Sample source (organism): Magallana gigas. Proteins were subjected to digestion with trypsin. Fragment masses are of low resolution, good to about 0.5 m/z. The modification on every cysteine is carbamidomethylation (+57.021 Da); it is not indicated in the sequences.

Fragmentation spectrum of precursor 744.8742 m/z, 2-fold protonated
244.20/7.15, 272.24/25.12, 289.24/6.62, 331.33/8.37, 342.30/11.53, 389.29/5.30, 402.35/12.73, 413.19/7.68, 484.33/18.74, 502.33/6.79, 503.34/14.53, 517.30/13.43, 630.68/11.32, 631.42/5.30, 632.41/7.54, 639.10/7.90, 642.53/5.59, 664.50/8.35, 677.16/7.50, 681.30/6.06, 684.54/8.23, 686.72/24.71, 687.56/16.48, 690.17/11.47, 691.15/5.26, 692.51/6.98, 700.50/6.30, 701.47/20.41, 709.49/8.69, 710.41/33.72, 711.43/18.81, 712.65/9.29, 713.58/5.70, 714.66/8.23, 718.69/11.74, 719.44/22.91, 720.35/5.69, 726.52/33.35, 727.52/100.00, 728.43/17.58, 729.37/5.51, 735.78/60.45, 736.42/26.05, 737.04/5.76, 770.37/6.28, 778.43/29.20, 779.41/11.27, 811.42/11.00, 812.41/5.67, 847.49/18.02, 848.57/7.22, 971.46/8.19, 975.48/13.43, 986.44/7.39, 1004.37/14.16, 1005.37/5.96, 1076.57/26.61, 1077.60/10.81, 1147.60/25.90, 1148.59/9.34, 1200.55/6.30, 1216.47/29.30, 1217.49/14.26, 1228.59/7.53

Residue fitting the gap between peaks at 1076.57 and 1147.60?
The gap amounts to 71.03; the matching residue is alanine (A) at residue mass 71.04.

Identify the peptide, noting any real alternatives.
NNLATQQSETINR (almost certain)

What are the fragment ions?
y2-NH3 272.24, y2 289.24, b3 342.30, y3 402.35, b4 413.19, y4 503.34, y5 632.41, b6 642.53, y6 719.44, y6 isotope 720.35, parent-H2O++ 735.78, b7 770.37, y7 847.49, y7 isotope 848.57, y8 975.48, b9 986.44, y9 1076.57, y9 isotope 1077.60, y10 1147.60, y10 isotope 1148.59, b11 1200.55